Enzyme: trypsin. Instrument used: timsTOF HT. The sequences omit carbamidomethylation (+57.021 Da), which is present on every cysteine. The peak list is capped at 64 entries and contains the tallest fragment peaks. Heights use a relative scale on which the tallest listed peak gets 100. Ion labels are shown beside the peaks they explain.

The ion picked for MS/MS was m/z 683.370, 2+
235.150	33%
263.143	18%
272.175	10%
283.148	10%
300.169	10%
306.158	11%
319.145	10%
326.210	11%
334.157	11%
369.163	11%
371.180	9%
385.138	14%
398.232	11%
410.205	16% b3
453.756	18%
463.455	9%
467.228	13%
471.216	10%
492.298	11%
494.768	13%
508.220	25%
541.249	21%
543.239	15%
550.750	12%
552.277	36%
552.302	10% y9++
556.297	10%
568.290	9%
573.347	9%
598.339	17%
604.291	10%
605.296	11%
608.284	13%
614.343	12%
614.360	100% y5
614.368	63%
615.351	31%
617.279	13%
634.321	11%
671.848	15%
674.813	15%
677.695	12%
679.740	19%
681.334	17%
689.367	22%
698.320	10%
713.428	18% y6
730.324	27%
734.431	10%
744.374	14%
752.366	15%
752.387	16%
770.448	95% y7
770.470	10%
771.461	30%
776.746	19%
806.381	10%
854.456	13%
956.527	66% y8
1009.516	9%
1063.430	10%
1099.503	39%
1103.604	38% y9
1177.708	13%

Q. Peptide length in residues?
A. 11 residues in total.

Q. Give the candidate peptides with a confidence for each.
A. YVFWGVPITQR
Reliability: 0.99
Other contenders: none in contention

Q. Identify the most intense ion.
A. Identity of m/z 614.360: y5 - the last 5 residues (PITQR), charge 1+.

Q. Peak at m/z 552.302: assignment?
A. That peak, m/z 552.302, is y9++: the last 9 residues (FWGVPITQR), charge 2+.

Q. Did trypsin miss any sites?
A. Missed sites: 0.